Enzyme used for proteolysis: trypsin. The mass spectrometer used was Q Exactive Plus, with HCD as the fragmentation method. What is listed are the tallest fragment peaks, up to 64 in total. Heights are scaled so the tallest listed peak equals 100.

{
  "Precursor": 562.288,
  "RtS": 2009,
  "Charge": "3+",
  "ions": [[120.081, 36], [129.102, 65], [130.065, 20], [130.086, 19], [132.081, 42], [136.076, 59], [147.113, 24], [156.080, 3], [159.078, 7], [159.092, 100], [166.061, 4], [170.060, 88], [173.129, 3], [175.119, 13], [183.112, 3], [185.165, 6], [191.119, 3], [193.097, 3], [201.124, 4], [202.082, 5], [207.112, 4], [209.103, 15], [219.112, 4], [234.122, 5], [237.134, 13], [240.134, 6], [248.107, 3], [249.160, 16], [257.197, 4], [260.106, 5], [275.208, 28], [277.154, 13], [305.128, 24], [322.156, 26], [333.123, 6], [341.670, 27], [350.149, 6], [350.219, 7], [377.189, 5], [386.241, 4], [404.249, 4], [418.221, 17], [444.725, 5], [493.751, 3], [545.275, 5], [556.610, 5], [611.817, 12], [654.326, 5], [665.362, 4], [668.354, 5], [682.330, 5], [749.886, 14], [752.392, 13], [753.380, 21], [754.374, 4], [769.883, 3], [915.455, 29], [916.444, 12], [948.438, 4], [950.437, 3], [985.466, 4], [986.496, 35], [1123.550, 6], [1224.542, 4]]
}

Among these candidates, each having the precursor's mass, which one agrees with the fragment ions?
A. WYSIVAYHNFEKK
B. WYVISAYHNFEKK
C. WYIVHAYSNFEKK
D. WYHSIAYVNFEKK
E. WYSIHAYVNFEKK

The answer is C. How many b and y ions does each candidate match? 8 for A, 9 for B, 14 for C, 8 for D and 8 for E.

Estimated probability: 0.99
Peaks accounted for: [(120.081, "immonium F"), (129.102, "y1-H2O+"), (130.086, "y1-NH3+"), (136.076, "immonium Y"), (147.113, "y1+"), (159.092, "immonium W"), (202.082, "int. SN"), (209.103, "int. HA"), (237.134, "int. VH"), (249.160, "int. YI-CO"), (257.197, "y2-H2O+"), (275.208, "y2+"), (277.154, "int. YI"), (322.156, "a2+"), (350.149, "b2+"), (350.219, "int. IVH"), (386.241, "y3-H2O+"), (404.249, "y3+"), (493.751, "y8++"), (556.610, "prec-NH3+++"), (611.817, "y10++"), (665.362, "y5+"), (668.354, "y11++"), (749.886, "y12++"), (752.392, "y6+"), (769.883, "b12++"), (915.455, "y7+"), (986.496, "y8+"), (1123.550, "y9+")]